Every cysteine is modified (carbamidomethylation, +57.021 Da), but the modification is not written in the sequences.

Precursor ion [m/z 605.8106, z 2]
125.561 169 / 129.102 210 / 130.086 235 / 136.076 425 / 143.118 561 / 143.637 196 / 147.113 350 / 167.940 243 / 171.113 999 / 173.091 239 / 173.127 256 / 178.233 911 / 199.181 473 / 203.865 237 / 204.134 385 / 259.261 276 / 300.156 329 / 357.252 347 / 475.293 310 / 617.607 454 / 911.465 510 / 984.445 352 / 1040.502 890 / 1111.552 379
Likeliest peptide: VAEYCLSQIK (0.99)
Modifications: only the fixed ones
Chemical formula: C53H87N13O17S
Matched intensity: 53%
Cleavages seen: 5 of 9
Organism: Trichoplusia ni
Measured neutral mass: 1209.607 Da
Residues whose order the peaks leave open: Y4-L6, S7-I9
Interpreted peaks:
| m/z | ion |
|---|---|
| 171.113 | b2 |
| 1040.502 | y8 |
| 143.118 | a2 |
| 911.465 | y7 |
| 136.076 | immonium Y |
| 1111.552 | y9 |
| 147.113 | y1 |
| 300.156 | b3 |
| 475.293 | y4 |
| 130.086 | y1-NH3 |
| 129.102 | y1-H2O |

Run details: Species in the dataset: Spodoptera frugiperda and Trichoplusia ni. The sample: strain: High Five; material: cells; extract: tryptic peptides, high pH reversed-phase prefractionated; method: MaxQuant Andromeda peak list, HCD FTMS. The digest was prepared with trypsin. Fragment peaks have been charge-reduced to 1+ wherever their charge could be determined.